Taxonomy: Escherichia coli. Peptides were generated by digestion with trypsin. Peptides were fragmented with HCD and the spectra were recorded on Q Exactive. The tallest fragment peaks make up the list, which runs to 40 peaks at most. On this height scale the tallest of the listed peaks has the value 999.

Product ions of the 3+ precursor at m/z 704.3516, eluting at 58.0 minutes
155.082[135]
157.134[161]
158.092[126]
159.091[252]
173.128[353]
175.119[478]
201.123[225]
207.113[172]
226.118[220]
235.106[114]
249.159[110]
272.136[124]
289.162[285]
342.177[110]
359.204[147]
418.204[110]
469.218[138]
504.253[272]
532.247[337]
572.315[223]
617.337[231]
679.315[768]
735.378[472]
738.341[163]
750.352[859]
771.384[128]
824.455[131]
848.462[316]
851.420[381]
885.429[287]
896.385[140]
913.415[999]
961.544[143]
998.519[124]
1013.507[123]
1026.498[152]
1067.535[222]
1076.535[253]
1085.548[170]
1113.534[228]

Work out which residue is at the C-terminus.
That is arginine (R).

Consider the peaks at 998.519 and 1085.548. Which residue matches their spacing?
With a residue mass of 87.032, serine (S) matches the gap of 87.029.

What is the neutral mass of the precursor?
That works out to 2110.033 Da: (m/z − 1.00728) × 3.

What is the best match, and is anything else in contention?
VKGDEELGGISIYAFNENR (prob. 0.99)

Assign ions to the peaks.
175.119 y1; 289.162 y2; 418.204 y3; 532.247 y4; 679.315 y5; 750.352 y6; 913.415 y7; 1026.498 y8; 1113.534 y9; 771.384 b7; 885.429 b9; 998.519 b10; 1085.548 b11; 158.092 y1-NH3; 272.136 y2-NH3; 896.385 y7-NH3; 1067.535 b11-H2O; 173.128 internal-IS-CO; 201.123 internal-IS; 207.113 internal-YA-CO; 235.106 internal-YA

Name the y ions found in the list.
y1, y2, y3, y4, y5, y6, y7, y8 and y9.

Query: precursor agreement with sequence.
m/z (calc) = 704.3516; error = -0.1 ppm.